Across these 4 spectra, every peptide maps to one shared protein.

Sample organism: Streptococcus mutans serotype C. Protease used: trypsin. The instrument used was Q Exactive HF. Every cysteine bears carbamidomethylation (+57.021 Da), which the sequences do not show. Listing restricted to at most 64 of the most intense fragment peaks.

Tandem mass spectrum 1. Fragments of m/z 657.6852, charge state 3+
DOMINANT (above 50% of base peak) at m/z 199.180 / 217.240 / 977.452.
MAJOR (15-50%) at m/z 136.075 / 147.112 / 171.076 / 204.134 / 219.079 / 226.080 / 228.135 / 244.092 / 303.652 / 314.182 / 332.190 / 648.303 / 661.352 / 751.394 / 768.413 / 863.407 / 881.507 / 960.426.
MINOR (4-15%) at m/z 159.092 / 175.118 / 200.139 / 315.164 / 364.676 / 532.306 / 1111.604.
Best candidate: IINELANLINSDESLQGK (99%)
Interpreted peaks: 147.112 is y1, 204.134 is y2, 332.190 is y3, 532.306 is y5, 661.352 is y6, 863.407 is y8, 977.452 is y9, 751.394 is y14++, 768.413 is b7, 881.507 is b8, 314.182 is y3-H2O, 315.164 is y3-NH3, 960.426 is y9-NH3, 199.180 is a2, 200.139 is internal IN-CO, 226.080 is internal NE-H2O, 228.135 is internal IN, 244.092 is internal NE

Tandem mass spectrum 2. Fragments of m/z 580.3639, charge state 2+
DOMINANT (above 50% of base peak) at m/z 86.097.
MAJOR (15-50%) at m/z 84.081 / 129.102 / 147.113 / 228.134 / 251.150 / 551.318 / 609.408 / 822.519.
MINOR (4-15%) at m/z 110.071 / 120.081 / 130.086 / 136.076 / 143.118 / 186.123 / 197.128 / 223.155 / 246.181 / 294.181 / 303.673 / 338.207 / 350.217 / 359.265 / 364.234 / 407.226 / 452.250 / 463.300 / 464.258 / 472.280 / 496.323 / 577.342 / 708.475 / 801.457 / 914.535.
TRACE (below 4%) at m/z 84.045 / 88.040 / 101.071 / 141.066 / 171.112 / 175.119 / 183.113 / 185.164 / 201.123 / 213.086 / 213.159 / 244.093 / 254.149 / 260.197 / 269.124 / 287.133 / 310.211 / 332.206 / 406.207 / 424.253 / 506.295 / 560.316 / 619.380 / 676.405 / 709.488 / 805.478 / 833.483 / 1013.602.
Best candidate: (pyro)-QLLNVLHIVK (99%)
Interpreted peaks: 147.113 is y1, 246.181 is y2, 359.265 is y3, 496.323 is y4, 609.408 is y5, 708.475 is y6, 822.519 is y7, 338.207 is b3, 452.250 is b4, 551.318 is b5, 801.457 is b7, 129.102 is y1-H2O, 130.086 is y1-NH3, 84.045 is a1, 197.128 is a2, 310.211 is a3, 424.253 is a4, 185.164 is internal VL-CO, 213.159 is internal VL, 223.155 is internal LH-CO, 228.134 is internal LN, 251.150 is internal LH, 350.217 is internal VLH, 364.234 is internal LHI, 463.300 is internal VLHI, 464.258 is internal NVLH, 84.081 is immonium K-NH3, 86.097 is immonium L/I, 101.071 is immonium Q, 110.071 is immonium H

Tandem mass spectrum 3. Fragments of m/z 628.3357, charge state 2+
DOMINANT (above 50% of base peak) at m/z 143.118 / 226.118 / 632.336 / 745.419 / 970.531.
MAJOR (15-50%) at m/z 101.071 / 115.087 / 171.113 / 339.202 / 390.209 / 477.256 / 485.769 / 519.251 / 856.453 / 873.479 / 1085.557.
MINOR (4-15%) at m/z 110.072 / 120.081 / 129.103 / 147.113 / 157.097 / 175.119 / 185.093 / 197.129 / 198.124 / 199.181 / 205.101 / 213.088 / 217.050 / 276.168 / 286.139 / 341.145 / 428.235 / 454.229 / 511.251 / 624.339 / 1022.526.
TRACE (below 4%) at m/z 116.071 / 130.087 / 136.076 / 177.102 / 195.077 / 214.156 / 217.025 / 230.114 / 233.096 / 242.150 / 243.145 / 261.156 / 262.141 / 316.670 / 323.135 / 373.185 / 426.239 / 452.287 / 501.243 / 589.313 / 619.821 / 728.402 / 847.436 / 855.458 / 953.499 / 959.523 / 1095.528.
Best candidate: GIDPQIIENTR (99%)
Interpreted peaks: 175.119 is y1, 276.168 is y2, 390.209 is y3, 519.251 is y4, 632.336 is y5, 316.670 is y5++, 745.419 is y6, 873.479 is y7, 970.531 is y8, 485.769 is y8++, 1085.557 is y9, 171.113 is b2, 286.139 is b3, 511.251 is b5, 624.339 is b6, 373.185 is y3-NH3, 501.243 is y4-H2O, 856.453 is y7-NH3, 428.235 is y7-H2O++, 953.499 is y8-NH3, 477.256 is y8-NH3++, 143.118 is a2, 619.821 is prec-NH3++, 185.093 is internal DP-CO, 198.124 is internal PQ-CO, 213.088 is internal DP, 214.156 is internal QI-CO, 226.118 is internal PQ, 242.150 is internal QI, 339.202 is internal PQI, 341.145 is internal DPQ, 452.287 is internal PQII, 454.229 is internal IDPQ, 101.071 is immonium Q

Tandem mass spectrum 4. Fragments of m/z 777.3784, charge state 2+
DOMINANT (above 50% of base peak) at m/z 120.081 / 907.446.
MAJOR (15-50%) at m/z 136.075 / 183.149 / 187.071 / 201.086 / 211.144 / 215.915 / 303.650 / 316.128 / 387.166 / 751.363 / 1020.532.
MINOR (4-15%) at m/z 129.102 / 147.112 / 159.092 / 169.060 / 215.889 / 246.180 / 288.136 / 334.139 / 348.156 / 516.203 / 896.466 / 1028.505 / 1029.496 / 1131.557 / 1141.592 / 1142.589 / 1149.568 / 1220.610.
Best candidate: EGFAELGVNFEDVK (99%)
Interpreted peaks: 147.112 is y1, 246.180 is y2, 751.363 is y6, 907.446 is y8, 1020.532 is y9, 1149.568 is y10, 1220.610 is y11, 187.071 is b2, 334.139 is b3, 129.102 is y1-H2O, 1131.557 is y10-H2O, 169.060 is b2-H2O, 316.128 is b3-H2O, 387.166 is b4-H2O, 516.203 is b5-H2O, 201.086 is internal AE, 348.156 is internal FAE, 120.081 is immonium F

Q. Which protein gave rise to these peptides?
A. Alpha-1,4 glucan phosphorylase (IGS65_001035, A0AAX1K3M9).

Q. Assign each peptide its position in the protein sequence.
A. EGFAELGVNFEDVK (91-104), GIDPQIIENTR (390-400), QLLNVLHIVK (544-553), IINELANLINSDESLQGK (590-607).

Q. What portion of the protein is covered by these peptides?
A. Coverage = 53/798 residues = 7%.